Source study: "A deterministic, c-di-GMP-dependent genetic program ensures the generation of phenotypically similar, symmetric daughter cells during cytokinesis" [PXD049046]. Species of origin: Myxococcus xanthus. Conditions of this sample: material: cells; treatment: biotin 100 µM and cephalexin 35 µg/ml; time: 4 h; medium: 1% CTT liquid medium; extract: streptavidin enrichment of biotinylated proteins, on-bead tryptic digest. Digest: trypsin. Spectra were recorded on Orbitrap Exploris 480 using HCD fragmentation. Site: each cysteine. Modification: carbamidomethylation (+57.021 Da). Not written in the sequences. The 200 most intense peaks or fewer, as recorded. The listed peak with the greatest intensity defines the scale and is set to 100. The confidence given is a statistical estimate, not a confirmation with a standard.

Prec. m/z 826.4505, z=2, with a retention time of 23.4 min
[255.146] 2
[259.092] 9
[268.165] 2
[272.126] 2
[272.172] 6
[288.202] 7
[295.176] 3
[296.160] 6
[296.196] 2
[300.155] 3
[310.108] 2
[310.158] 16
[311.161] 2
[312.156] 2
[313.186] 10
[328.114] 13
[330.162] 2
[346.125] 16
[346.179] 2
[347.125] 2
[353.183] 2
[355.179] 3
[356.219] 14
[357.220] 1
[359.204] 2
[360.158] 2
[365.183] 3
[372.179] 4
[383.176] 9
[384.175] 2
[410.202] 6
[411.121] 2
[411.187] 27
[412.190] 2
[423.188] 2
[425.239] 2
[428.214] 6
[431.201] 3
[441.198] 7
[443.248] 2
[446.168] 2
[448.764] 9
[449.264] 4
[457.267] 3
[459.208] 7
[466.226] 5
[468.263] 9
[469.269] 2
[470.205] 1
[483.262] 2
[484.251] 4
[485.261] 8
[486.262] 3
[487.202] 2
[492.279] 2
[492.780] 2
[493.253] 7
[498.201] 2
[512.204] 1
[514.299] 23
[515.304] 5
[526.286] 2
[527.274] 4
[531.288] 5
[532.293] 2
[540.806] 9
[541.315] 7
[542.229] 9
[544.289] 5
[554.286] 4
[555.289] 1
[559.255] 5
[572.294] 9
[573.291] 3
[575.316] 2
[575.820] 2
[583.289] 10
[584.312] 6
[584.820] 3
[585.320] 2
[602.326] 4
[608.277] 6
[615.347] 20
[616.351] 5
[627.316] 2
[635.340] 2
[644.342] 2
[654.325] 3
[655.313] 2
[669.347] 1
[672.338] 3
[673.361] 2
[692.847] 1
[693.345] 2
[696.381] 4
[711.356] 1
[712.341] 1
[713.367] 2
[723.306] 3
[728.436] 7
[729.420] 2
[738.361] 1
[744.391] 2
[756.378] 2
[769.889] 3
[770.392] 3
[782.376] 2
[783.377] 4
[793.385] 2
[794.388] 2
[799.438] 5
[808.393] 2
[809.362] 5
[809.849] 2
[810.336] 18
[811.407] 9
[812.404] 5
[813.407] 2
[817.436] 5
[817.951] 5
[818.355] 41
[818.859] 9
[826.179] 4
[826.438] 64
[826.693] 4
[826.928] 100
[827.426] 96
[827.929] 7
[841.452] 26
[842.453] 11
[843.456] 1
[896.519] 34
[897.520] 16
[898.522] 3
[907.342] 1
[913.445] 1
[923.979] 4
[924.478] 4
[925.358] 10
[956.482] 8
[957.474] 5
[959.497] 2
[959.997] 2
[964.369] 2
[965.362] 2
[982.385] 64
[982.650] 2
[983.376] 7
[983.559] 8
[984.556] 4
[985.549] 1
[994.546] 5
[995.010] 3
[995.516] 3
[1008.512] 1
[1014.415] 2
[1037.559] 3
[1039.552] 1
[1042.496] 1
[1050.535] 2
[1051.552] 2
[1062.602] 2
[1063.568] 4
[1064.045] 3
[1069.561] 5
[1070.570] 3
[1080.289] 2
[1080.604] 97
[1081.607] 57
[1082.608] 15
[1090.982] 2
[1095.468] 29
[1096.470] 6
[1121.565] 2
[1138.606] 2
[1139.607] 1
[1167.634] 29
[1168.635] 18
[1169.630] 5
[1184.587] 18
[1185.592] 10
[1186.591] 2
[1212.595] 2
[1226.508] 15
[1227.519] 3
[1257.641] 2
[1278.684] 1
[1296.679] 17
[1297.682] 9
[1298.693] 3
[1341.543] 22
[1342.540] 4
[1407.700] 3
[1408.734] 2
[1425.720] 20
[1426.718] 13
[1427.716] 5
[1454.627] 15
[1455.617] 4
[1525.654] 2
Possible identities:
  LIEESPSPALTPELR	confident
Elemental formula: C73H122N18O25 | Calculated mass: 1650.8829 Da | Mass error: +2.2 ppm | Share of listed intensity explained: 36% | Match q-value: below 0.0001 | Observed mass: 1650.886 Da | Stretches of unproven order: P8-A9, P12-E13, L14-R15
Annotation:
272.126  int(SPS)
288.202  y2
328.114  int(EES-H2O)
346.125  int(EES)
347.125  int(EES) 13C
353.183  int(PSPA)
356.219  b3
357.220  b3 13C
372.179  int(IEE)
448.764  y8++
449.264  y8++ 13C
457.267  a4
459.208  int(IEES)
485.261  b4
486.262  b4 13C
492.279  y9++
492.780  y9++ 13C
514.299  y4
515.304  y4 13C
540.806  y10++
554.286  b5-H2O
555.289  b5-H2O 13C
572.294  b5
575.316  y11-H2O++
575.820  y11-H2O++ 13C
615.347  y5
616.351  y5 13C
669.347  b6
713.367  y13++
728.436  y6
738.361  b7-H2O
756.378  b7
817.436  p-H2O++
896.519  y8
897.520  y8 13C
898.522  y8 13C2
983.559  y9
984.556  y9 13C
1037.559  b10
1062.602  y10-H2O
1063.568  y10-NH3
1080.604  y10
1081.607  y10 13C
1082.608  y10 13C2
1138.606  b11
1139.607  b11 13C
1167.634  y11
1168.635  y11 13C
1169.630  y11 13C2
1278.684  y12-H2O
1296.679  y12
1297.682  y12 13C
1298.693  y12 13C2
1407.700  y13-H2O
1425.720  y13
1426.718  y13 13C
1427.716  y13 13C2